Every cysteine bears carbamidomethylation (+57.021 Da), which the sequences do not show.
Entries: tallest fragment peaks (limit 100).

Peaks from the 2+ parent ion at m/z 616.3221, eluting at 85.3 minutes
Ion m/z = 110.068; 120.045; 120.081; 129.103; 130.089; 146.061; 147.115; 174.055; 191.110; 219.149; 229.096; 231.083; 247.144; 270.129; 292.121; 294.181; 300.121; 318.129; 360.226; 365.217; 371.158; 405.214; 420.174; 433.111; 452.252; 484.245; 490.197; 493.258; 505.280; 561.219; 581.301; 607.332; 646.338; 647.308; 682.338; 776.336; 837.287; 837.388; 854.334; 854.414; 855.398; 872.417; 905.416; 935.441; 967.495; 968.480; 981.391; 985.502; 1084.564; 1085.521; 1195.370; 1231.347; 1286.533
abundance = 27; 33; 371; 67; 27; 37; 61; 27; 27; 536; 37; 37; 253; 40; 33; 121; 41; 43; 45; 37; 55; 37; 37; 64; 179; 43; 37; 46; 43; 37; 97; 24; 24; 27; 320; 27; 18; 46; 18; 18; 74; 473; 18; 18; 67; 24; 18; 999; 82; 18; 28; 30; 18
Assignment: FVIW[Trp->Kynurenin]TESAFK
Match confidence: highly likely, 90%
Molecular formula: C60H86N12O16; Monoisotopic mass: 1230.6285 Da; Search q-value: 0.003; Stretches of unproven order: none
Labelled peaks: y1 +K (147.115) | y2 +F (294.181) | y3 +A (365.217) | y4 +S (452.252) | y5 +E (581.301) | y6 +T (682.338) | y7 +W[Trp->Kynurenin] (872.417) | y8 +I (985.502) | y8²⁺ (493.258) | y9 +V (1084.564) | b2 +FV (247.144) | b3 +I (360.226) | b9 (1085.521) | y1-H2O (129.103) | y1-NH3 (130.089) | y7-H2O (854.414) | y7-NH3 (855.398) | y8-H2O (967.495) | y8-NH3 (968.480) | y8-H2O²⁺ (484.245) | a2 (219.149) | internal TES-H2O (300.121) | internal TES (318.129) | internal IW[Trp->Kynurenin]T (405.214) | immonium F (120.081)

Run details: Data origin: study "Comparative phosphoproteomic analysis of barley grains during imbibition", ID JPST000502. Sample conditions: organism: Hordeum vulgare; strain: Golden Promise; material: embryo; extract: phosphopeptide enrichment (HAMMOC, titania). Digestion protease: trypsin. MS instrument: TripleTOF 5600.